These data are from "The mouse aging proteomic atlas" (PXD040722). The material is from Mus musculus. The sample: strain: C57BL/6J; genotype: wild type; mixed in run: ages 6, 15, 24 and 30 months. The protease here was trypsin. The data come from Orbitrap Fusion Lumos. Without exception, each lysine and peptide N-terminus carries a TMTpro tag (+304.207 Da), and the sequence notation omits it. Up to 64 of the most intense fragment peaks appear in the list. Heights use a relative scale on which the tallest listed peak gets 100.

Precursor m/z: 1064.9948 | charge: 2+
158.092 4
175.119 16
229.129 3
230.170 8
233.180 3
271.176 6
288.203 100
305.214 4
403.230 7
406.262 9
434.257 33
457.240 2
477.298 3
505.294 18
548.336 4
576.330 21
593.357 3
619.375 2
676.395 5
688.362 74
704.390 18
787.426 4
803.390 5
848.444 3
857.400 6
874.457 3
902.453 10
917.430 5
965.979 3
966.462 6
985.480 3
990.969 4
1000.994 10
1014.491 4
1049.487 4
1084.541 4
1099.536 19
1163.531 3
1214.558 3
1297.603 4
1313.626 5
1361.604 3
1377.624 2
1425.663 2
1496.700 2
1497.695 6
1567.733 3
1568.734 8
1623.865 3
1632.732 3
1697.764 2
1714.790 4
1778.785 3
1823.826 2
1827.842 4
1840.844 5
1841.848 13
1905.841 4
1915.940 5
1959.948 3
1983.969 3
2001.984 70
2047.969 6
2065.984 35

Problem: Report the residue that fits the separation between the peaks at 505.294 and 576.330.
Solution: The gap comes to 71.036. The residue that fits is alanine (A), residue mass 71.037.

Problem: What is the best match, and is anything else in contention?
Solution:
#1 EAAQM(+15.99)DM(+15.99)VNDGVEDLR - very strong

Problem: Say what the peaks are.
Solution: 158.092 -> y1-17, 175.119 -> y1, 271.176 -> y2-17, 288.203 -> y2, 305.214 -> intact tag, 403.230 -> y3, 406.262 -> a1, 434.257 -> b1, 477.298 -> a2, 505.294 -> b2, 548.336 -> a3, 576.330 -> b3, 676.395 -> a4, 688.362 -> y6, 704.390 -> b4, 787.426 -> b5-64, 803.390 -> y7, 902.453 -> b6-64, 917.430 -> y8, 1049.487 -> b7-64, 1099.536 -> y10-64, 1163.531 -> y10, 1214.558 -> y11-64, 1361.604 -> y12-64, 1377.624 -> b10-64

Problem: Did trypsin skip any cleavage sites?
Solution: No, none.